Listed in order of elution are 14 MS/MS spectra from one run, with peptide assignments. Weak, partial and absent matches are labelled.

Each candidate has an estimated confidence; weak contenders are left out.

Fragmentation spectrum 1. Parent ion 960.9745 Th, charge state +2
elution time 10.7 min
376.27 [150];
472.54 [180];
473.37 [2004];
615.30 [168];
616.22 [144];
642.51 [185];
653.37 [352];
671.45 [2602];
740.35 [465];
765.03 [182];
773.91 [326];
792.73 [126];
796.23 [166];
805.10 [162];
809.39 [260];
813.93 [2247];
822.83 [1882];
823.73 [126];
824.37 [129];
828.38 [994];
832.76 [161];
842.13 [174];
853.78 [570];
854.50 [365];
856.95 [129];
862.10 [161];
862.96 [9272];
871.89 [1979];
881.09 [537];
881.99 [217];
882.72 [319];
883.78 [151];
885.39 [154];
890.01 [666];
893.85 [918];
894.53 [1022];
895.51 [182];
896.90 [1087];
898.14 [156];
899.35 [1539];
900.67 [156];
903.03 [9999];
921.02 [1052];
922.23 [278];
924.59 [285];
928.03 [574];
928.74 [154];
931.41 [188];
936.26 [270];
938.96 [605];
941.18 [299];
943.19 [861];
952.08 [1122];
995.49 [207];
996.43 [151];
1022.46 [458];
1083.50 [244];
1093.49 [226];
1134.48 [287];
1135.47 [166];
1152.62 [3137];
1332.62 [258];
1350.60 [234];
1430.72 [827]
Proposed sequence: (+229.16)-PNNSGEAPSS(+79.97)PTPK(+229.16), 0.95
Precursor mass error: -2.7 ppm
Peak identities:
376.27	y1
473.37	y2
671.45	y4
1022.46	y7
1093.49	y8
828.38	b6
899.35	b7
1083.50	b9
653.37	y4-18
740.35	y5-98
924.59	y7-98
995.49	y8-98
1152.62	b10-98
1350.60	b12-98
1430.72	b12-18
952.08	prec-18^2

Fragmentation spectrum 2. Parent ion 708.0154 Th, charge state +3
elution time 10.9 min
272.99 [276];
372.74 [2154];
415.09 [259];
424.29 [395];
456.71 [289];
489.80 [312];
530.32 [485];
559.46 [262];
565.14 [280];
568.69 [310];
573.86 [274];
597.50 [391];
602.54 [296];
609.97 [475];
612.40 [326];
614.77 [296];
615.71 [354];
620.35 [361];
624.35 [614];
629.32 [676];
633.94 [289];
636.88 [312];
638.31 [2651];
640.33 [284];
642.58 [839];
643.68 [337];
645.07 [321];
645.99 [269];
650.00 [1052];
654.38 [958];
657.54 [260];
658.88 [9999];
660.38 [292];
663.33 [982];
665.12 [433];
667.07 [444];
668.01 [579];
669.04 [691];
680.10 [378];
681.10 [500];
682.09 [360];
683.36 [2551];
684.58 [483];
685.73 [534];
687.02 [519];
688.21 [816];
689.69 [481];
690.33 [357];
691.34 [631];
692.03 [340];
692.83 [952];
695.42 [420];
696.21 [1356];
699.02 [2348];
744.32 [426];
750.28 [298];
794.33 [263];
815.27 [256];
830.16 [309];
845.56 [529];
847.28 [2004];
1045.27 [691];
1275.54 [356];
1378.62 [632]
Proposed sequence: (+229.16)-RGEGDAPFSEPGTTSTQR, 0.90
Precursor mass error: -2.2 ppm
Peak identities:
750.28	y7
847.28	y8
654.38	y12^2
1378.62	y13
629.32	b4
744.32	b5
372.74	b5^2
815.27	b6
573.86	b9^2
1275.54	b10
638.31	b10^2
687.02	b11^2

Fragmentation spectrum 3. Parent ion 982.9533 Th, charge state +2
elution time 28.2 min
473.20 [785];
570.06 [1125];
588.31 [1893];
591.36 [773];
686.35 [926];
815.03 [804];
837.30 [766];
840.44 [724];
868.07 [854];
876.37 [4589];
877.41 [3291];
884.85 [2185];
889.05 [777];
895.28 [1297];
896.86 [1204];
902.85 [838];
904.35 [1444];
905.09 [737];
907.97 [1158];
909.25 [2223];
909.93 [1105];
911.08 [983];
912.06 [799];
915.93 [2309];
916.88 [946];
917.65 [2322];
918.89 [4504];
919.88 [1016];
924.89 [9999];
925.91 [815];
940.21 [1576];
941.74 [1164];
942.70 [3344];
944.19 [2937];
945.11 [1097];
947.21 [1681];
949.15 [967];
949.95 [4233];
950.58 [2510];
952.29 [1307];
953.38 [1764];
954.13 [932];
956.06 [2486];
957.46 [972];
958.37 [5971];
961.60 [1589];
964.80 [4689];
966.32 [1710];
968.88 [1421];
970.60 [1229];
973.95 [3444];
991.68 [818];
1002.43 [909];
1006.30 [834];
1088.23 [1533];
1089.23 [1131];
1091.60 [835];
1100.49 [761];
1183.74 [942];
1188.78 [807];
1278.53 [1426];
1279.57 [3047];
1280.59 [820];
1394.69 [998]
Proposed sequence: (+229.16)-S(+79.97)SSDSWEPTSAGSK(+229.16) isolated at M+1, 0.20; alternatively (+229.16)-SS(+79.97)SDSWEPTSAGSK(+229.16) isolated at M+1, 0.20; alternatively (+229.16)-SSS(+79.97)DSWEPTSAGSK(+229.16) isolated at M+1, 0.20
Too few site-determining ions to place the modification firmly.
Peak identities (best match):
591.36	y4
876.37	y7
1278.53	y10
686.35	b4
1088.23	b7
473.20	b3-98
588.31	b4-98
877.41	y7 iso1
1089.23	b7 iso1

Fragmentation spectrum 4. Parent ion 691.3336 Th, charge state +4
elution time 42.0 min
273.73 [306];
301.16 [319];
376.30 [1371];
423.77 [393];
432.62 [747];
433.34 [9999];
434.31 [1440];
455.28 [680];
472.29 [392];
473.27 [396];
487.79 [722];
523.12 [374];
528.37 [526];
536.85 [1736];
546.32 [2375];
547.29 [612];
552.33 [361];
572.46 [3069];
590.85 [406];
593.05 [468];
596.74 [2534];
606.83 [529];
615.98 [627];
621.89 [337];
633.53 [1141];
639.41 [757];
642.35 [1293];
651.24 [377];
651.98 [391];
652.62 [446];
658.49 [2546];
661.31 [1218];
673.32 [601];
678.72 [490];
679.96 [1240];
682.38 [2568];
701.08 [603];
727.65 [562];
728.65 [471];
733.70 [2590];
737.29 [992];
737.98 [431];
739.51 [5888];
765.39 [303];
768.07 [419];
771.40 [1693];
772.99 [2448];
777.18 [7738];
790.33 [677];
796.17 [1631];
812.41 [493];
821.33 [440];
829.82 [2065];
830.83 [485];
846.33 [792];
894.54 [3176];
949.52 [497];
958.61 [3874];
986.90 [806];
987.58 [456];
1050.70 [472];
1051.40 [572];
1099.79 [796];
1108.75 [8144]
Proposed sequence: (+229.16)-RDS(+79.97)LGAYASQDANEQGQDLGK(+229.16) isolated at M+1, 0.60; alternatively (+229.16)-RDSLGAY(+79.97)ASQDANEQGQDLGK(+229.16) isolated at M+1, 0.35
Too few site-determining ions to place the modification firmly.
Peak identities (best match):
376.30	y1
433.34	y2
546.32	y3
661.31	y4
846.33	y6
536.85	b7^2
572.46	b8^2
679.96	b10^2
737.29	b11^2
772.99	b12^2
829.82	b13^2
894.54	b14^2
958.61	b15^2
986.90	b16^2
1108.75	b18^2
771.40	y5-18
651.24	b3-17
473.27	a2
434.31	y2 iso1
547.29	y3 iso1

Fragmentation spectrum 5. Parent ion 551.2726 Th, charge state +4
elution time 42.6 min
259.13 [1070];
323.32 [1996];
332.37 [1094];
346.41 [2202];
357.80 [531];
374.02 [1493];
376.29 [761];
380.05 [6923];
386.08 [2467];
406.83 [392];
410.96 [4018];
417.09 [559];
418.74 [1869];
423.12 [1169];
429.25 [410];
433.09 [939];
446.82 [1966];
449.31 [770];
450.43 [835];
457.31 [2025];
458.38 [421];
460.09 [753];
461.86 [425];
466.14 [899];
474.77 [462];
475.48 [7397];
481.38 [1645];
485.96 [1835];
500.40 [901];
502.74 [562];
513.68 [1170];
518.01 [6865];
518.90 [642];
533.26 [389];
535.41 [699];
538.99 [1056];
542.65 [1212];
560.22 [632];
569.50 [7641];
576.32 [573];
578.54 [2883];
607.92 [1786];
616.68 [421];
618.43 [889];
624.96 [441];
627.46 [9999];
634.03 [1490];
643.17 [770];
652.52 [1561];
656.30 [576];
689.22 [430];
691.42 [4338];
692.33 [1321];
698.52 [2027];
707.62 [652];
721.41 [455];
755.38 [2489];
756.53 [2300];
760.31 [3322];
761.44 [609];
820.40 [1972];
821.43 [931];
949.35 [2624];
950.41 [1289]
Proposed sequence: (+229.16)-VQAYEEPSVAS(+79.97)SPN(+0.98)GK(+229.16), 0.60
Peak identities:
376.29	y1
433.09	y2
323.32	y4^2
450.43	y6^2
485.96	y7^2
535.41	y8^2
627.46	y10^2
457.31	b2
691.42	b4
820.40	b5
410.96	b5^2
949.35	b6
475.48	b6^2
652.52	b10^2
707.62	y12-98^2
607.92	b9-18^2
429.25	a2
500.40	a3
578.54	y10-98^2 or y9^2
458.38	b2 iso1
692.33	b4 iso1
821.43	b5 iso1
950.41	b6 iso1

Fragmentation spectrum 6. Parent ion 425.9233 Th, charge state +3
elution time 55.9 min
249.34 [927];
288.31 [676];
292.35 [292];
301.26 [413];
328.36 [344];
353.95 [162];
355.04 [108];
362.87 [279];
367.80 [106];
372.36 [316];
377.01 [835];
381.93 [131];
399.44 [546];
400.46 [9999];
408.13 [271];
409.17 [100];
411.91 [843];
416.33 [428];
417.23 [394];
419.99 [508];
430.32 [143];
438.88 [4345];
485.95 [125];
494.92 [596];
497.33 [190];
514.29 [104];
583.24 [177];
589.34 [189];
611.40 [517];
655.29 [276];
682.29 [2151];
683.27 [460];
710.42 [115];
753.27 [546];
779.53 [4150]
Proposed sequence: (+229.16)-AVPPVS(-18.01)PELR, 0.90
Precursor mass error: -5.4 ppm
Peak identities:
288.31	y2
292.35	y5^2
682.29	y6
779.53	y7
438.88	y8^2
301.26	b1
400.46	b2
249.34	b3^2
494.92	b8^2
372.36	a2
683.27	y6 iso1

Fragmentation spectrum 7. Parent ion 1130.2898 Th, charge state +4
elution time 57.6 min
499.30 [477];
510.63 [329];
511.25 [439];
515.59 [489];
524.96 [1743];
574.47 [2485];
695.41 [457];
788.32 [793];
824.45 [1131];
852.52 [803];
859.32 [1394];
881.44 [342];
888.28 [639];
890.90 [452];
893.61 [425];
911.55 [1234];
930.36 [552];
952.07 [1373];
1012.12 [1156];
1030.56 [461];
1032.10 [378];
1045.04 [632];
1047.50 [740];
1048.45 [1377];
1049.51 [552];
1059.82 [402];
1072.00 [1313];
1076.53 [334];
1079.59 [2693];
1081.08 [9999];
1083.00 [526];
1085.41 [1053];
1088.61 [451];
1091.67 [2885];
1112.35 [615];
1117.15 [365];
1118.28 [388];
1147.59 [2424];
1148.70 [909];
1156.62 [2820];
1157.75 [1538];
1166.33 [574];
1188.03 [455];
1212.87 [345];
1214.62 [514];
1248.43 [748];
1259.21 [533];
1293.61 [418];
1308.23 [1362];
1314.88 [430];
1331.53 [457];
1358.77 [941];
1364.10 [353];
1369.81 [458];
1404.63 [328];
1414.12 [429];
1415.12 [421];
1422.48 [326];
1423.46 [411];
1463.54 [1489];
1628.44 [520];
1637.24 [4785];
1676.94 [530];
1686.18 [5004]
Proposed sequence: (+229.16)-VVAPVESHVPESN(+0.98)QAQGES(+79.97)PAANEGTTVQHPEAPQEEK(+229.16) isolated at M+1, 0.80; alternatively (+229.16)-VVAPVESHVPESNQ(+0.98)AQGES(+79.97)PAANEGTTVQHPEAPQEEK(+229.16) isolated at M+1, 0.10
Peak identities (best match):
859.32	y5
930.36	y6
1156.62	y8
1293.61	y9
1012.12	y16^2
1047.50	y17^2
1083.00	y18^2
1308.23	y22^2
1637.24	y28^2
1686.18	y29^2
499.30	b3
695.41	b5
824.45	b6
911.55	b7
1048.45	b8
524.96	b8^2
1147.59	b9
574.47	b9^2
788.32	b13^2
852.52	b14^2
952.07	b16^2
1045.04	b18^2
1369.81	b24^2
1404.63	y10-17
1259.21	y22-98^2
1358.77	y24-98^2
893.61	b7-18
1030.56	b8-18
1079.59	b19-98^2
1091.67	y29-98^3 or y28^3
1049.51	b8 iso1
1148.70	b9 iso1
1157.75	y8 iso1

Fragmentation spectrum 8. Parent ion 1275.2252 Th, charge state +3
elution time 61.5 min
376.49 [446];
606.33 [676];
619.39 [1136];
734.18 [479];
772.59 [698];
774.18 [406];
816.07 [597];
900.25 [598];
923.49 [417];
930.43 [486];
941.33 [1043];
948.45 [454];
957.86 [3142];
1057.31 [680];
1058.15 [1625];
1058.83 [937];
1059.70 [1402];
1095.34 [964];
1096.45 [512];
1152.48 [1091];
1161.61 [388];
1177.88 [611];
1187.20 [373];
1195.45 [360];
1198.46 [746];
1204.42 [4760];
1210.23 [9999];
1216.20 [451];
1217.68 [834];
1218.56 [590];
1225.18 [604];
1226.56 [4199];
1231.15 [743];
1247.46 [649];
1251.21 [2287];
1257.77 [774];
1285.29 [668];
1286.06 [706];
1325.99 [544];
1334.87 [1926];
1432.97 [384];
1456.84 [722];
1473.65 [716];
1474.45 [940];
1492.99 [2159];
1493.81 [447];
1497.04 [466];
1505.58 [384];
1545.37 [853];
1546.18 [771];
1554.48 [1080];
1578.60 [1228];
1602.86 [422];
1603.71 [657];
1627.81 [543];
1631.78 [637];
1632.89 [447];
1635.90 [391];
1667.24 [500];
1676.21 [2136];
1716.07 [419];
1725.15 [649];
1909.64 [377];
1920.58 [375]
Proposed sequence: (+229.16)-EGETQGVAFEHES(+79.97)PADFQNSQS(+79.97)PVQDQDK(+229.16) isolated at M+1, 0.30; alternatively (+229.16)-EGETQGVAFEHESPADFQN(+0.98)S(+79.97)QS(+79.97)PVQDQDK(+229.16), 0.25; alternatively (+229.16)-EGETQGVAFEHESPADFQNS(+79.97)QS(+79.97)PVQDQDK(+229.16) isolated at M+1, 0.10; alternatively (+229.16)-EGETQGVAFEHESPADFQ(+0.98)NS(+79.97)QS(+79.97)PVQDQDK(+229.16), 0.10
Peak identities (best match):
619.39	y3
734.18	y4
1554.48	y11
941.33	y21^3
1059.70	y25^3
774.18	b5
930.43	b7
772.59	b12^2
1545.37	b25^2
1602.86	b26^2
1456.84	y11-98
948.45	b16-98^2
1226.56	b20-18^2

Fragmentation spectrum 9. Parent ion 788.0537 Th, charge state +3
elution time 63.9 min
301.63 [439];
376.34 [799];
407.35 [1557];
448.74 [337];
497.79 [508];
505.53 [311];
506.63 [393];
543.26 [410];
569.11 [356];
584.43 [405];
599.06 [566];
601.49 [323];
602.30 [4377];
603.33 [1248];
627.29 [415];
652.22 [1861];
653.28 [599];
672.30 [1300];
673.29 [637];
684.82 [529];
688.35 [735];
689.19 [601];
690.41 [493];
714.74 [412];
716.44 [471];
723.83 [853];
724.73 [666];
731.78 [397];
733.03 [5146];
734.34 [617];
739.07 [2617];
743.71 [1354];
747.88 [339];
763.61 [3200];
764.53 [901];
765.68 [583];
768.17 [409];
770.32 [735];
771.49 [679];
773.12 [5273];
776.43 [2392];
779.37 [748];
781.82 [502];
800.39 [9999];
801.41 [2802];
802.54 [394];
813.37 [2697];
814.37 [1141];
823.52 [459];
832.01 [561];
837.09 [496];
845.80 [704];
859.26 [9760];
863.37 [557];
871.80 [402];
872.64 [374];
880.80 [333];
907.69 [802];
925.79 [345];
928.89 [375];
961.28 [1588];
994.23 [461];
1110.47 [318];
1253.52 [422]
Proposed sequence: (+229.16)-ISLEQPPN(+0.98)GSDT(+79.97)PNPEK(+229.16), 0.90
Precursor mass error: -4.8 ppm
Peak identities:
376.34	y1
602.30	y3
301.63	y3^2
716.44	y4
813.37	y5
407.35	y5^2
781.82	y12^2
845.80	y13^2
543.26	b3
672.30	b4
800.39	b5
448.74	y6-98^2
961.28	y16-98^2
832.01	b14-98^2
871.80	b14-18^2
733.03	y12-98^2 or y11^2
603.33	y3 iso1
673.29	b4 iso1
801.41	b5 iso1
814.37	y5 iso1

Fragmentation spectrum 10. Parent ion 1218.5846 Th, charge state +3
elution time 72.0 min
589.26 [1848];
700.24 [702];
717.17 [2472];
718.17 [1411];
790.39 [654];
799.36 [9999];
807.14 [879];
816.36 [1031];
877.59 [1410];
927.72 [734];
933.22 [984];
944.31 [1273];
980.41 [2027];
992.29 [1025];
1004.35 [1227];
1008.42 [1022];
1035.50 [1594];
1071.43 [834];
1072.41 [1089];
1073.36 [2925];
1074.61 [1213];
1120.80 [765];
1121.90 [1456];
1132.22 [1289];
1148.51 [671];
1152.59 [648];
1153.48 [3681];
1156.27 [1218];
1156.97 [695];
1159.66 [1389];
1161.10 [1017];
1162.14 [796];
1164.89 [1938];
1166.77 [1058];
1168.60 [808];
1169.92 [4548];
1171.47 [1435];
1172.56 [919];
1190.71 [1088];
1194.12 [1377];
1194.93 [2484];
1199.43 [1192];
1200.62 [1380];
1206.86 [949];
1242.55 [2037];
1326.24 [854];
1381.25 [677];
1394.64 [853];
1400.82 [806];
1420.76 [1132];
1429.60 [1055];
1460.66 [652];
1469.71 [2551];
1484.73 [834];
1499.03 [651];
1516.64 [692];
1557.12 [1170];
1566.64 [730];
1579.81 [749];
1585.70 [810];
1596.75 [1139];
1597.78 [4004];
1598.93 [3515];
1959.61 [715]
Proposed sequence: (+229.16)-ASETVSEAS(+79.97)PGSTASQTGVPTQVVQ(+0.98)QVQGTQQR, 0.45; alternatively (+229.16)-ASETVSEAS(+79.97)PGSTASQTGVPTQ(+0.98)VVQQVQGTQQR, 0.25; alternatively (+229.16)-ASETVSEAS(+79.97)PGSTASQTGVPTQVVQQ(+0.98)VQGTQQR, 0.10; alternatively (+229.16)-ASETVSEAS(+79.97)PGSTASQTGVPTQVVQQVQ(+0.98)GTQQR, 0.05
Peak identities (best match):
589.26	y5
816.36	y7
944.31	y8
1073.36	y9
1597.78	y14
799.36	y14^2
877.59	y16^2
927.72	y17^2
992.29	y18^2
1035.50	y19^2
1071.43	y20^2
1121.90	y21^2
1164.89	y22^2
933.22	b7
1004.35	b8
1171.47	b9
1579.81	y14-18
1153.48	b9-18
1566.64	b14-18
717.17	y6 or b5
1242.55	y24^2 or b24-98^2
1598.93	y14 iso1

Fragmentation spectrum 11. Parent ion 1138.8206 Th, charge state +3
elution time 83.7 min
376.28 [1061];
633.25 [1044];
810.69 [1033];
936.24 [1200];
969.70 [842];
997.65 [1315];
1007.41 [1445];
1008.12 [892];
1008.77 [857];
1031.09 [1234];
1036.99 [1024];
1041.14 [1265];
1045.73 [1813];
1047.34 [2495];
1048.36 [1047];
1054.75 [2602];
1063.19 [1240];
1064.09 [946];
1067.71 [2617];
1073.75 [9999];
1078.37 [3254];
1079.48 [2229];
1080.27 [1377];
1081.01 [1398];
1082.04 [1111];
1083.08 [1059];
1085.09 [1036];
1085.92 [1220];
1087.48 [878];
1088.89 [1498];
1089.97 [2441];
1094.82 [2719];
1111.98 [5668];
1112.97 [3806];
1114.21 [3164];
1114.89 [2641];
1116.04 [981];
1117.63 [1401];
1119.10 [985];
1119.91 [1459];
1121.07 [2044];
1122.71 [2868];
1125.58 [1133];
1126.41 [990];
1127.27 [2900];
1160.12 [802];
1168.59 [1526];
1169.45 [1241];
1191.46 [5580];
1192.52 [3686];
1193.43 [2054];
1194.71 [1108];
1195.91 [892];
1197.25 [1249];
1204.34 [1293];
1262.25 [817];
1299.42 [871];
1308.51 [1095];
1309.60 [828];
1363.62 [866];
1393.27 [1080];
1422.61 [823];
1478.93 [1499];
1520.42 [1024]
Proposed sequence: (+229.16)-VEMMSEAALN(+0.98)GNGDDLNNYDS(+79.97)DDQEK(+229.16) isolated at M+1, 0.50; alternatively (+229.16)-VEMMSEAALNGN(+0.98)GDDLNNYDS(+79.97)DDQEK(+229.16) isolated at M+1, 0.25; alternatively (+229.16)-VEMMSEAALNGNGDDLN(+0.98)NYDS(+79.97)DDQEK(+229.16) isolated at M+1, 0.05; alternatively (+229.16)-VEMMSEAALNGNGDDLNNYDS(+79.97)DDQEK(+229.16) isolated at M+2, 0.05
Either deamidation, or the instrument picked a heavier isotope.
Peak identities (best match):
376.28	y1
633.25	y3
1308.51	y8
1422.61	y9
1054.75	y16^2
1111.98	y17^2
1168.59	y18^2
1204.34	y19^2
1478.93	y24^2
936.24	b6
1007.41	b7
1078.37	b8
1191.46	b9
1363.62	b11
1047.34	y7-98
1127.27	y7-18
1048.36	y7-98 iso1
1079.48	b8 iso1
1309.60	y8 iso1

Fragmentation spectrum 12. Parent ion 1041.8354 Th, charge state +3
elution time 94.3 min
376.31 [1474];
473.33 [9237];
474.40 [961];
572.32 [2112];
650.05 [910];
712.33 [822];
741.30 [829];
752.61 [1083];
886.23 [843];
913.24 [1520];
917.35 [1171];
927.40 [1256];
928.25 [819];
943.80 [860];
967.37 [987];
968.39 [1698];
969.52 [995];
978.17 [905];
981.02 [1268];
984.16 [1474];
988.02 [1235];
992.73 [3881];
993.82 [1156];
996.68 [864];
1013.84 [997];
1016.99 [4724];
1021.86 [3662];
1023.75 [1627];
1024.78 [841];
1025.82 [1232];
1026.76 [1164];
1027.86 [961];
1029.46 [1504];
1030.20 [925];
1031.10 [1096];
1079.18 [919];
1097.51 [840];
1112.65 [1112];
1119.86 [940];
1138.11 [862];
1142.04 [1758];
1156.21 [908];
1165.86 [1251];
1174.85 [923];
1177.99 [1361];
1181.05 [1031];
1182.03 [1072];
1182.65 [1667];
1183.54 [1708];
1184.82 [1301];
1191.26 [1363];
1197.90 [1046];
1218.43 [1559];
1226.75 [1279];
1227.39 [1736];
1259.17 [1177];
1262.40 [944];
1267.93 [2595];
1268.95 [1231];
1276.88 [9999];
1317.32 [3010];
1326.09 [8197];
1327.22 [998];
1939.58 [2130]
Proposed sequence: (+229.16)-GPELDSVMNS(+79.97)ENDELN(+0.98)GVNQVVPK(+229.16), 0.65; alternatively (+229.16)-GPELDSVMNS(+79.97)EN(+0.98)DELNGVNQVVPK(+229.16), 0.10; alternatively (+229.16)-GPELDSVMN(+0.98)S(+79.97)ENDELNGVNQVVPK(+229.16), 0.10
Peak identities (best match):
376.31	y1
473.33	y2
572.32	y3
1184.82	y9
741.30	b5
927.40	b7
1276.88	b21^2
1326.09	b22^2
1177.99	b20-98^2
1317.32	b22-18^2
1227.39	b20^2 or b21-98^2
474.40	y2 iso1
928.25	b7 iso1

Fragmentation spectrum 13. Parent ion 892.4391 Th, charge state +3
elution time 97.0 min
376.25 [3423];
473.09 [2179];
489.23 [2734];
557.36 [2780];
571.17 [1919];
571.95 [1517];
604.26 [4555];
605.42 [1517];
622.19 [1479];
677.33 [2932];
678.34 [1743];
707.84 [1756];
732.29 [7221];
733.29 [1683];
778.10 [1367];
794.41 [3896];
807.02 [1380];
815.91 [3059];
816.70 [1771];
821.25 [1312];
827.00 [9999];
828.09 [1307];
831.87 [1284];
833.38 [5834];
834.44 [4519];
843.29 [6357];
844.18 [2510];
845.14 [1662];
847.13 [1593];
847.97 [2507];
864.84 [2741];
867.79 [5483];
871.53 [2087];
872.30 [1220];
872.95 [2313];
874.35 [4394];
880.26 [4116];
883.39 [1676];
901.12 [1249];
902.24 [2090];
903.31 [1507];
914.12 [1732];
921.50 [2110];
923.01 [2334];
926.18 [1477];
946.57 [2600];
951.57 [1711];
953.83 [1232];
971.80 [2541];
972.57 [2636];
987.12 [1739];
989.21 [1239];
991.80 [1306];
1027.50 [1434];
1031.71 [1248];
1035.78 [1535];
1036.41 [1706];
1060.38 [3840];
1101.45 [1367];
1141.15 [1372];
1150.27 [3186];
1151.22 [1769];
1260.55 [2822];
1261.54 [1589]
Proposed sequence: (+229.16)-SLDDLESATVS(+79.97)DGELTGADLK(+229.16) isolated at M+1, 0.75; alternatively (+229.16)-SLDDLESAT(+79.97)VSDGELTGADLK(+229.16) isolated at M+1, 0.15
Too few site-determining ions to place the modification firmly.
Peak identities (best match):
376.25	y1
489.23	y2
604.26	y3
732.29	y5
833.38	y6
946.57	y7
707.84	y11^2
843.29	y14^2
1060.38	b8
1260.55	b10
864.84	b14^2
921.50	b15^2
971.80	b16^2
1036.41	b18^2
1150.27	b20^2
794.41	y14-98^2
815.91	b14-98^2
923.01	b16-98^2
987.12	b18-98^2
1141.15	b20-18^2
874.35	a6
951.57	y16^2 or b17-98^2
605.42	y3 iso1
733.29	y5 iso1
1261.54	b10 iso1

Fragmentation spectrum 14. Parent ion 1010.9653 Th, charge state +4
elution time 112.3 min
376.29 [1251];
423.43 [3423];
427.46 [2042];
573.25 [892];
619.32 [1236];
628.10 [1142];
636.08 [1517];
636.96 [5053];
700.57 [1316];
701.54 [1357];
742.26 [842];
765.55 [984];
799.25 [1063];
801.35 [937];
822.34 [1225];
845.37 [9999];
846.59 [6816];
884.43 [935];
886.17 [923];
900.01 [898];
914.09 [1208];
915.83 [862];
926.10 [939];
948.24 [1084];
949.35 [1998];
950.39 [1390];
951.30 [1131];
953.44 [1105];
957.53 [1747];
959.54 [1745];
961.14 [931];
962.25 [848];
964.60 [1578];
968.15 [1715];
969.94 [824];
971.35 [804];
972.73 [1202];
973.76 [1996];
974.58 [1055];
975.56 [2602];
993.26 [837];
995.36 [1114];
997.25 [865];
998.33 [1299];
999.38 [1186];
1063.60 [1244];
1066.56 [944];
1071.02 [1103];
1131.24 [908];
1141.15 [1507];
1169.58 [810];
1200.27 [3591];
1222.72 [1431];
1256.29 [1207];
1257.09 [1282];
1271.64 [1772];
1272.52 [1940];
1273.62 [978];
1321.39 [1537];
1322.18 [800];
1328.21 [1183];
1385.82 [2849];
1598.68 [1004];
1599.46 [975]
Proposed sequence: (+229.16)-ETINNLDTS(+79.97)SS(+79.97)DFTILQEIEEPSLEPENEK(+229.16) isolated at M+1, 0.15; alternatively (+229.16)-ETINNLDTS(+79.97)S(+79.97)SDFTILQEIEEPSLEPENEK(+229.16) isolated at M+1, 0.10; alternatively (+229.16)-ETINNLDTSS(+79.97)S(+79.97)DFTILQEIEEPSLEPENEK(+229.16) isolated at M+1, 0.10; alternatively (+229.16)-ETINNLDT(+79.97)SS(+79.97)SDFTILQEIEEPSLEPENEK(+229.16) isolated at M+1, 0.10
Too few site-determining ions to place the modification firmly.
Peak identities (best match):
376.29	y1
619.32	y3
845.37	y5
423.43	y5^2
1271.64	y9
765.55	y11^2
1063.60	y16^2
573.25	b3
801.35	b5
1071.02	b16^2
1256.29	b19^2
1598.68	b25^2
957.53	y6-17

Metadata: This one is from Homo sapiens. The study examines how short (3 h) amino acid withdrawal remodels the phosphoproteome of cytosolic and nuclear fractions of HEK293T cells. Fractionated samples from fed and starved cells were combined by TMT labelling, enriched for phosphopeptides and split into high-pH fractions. Nuclear/cytosolic fractionation; LysC/trypsin digestion, TMT labelling and pooling, Fe-NTA phosphopeptide enrichment, high-pH reversed-phase fractionation (6 fractions); nanoLC on Accucore150 C18, Orbitrap Fusion Lumos, SPS-MS3 TMT. Recorded for this sample: strain: HEK293T; material: cells; extract: phosphopeptide enrichment (Fe-NTA); fraction: 4. Peptides were generated by digestion with trypsin. MS instrument: Orbitrap Fusion Lumos | fragmentation: CID. Expect fragment mass errors of up to 0.5 m/z.